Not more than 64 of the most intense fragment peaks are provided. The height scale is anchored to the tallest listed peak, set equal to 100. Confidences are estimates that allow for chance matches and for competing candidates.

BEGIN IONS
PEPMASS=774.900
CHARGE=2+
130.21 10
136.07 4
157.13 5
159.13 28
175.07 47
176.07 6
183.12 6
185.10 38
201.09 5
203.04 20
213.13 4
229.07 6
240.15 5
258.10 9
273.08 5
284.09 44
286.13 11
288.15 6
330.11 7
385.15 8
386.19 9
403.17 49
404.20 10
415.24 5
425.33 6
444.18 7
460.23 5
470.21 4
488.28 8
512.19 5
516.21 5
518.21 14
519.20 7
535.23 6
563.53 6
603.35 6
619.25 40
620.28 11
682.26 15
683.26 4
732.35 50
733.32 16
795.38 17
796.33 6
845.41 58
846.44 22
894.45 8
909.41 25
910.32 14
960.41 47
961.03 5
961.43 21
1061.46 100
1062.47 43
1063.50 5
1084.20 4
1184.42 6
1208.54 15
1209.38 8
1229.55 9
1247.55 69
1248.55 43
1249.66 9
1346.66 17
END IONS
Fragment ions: y1-H2O (157.13), immonium W (159.13), y1 or a2 (175.07), b2-H2O (185.10), b2 (203.04), y2-NH3 (273.08), b3-H2O (284.09), y3-H2O (385.15), y3-NH3 (386.19), y3 (403.17), y3 13C (404.20), a4 (460.23), b4-H2O (470.21), b4 (488.28), y4 (518.21), y4 13C (519.20), y5 (619.25), y5 13C (620.28), y6 (732.35), y6 13C (733.32), y7 (845.41), y7 13C (846.44), y8 (960.41), y9 (1061.46), y9 13C (1062.47), y10-H2O (1229.55), y10 (1247.55), y10 13C (1248.55), y11 (1346.66)
ID: TTVWTDLLTDLDR
Reliability: 99%
Calculated monoisotopic mass: 1547.7831 Da | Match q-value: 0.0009 | Termini: one end was not made by the enzyme | Order not shown by the fragments: L11-R13

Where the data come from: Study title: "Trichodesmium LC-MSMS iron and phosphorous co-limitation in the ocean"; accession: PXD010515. The analysed material came from Trichodesmium erythraeum IMS101. Recorded for this sample: strain: IMS101. The enzyme used for digestion was trypsin. Source instrument: Orbitrap Fusion. Fragment m/z values are accurate only to about 0.5.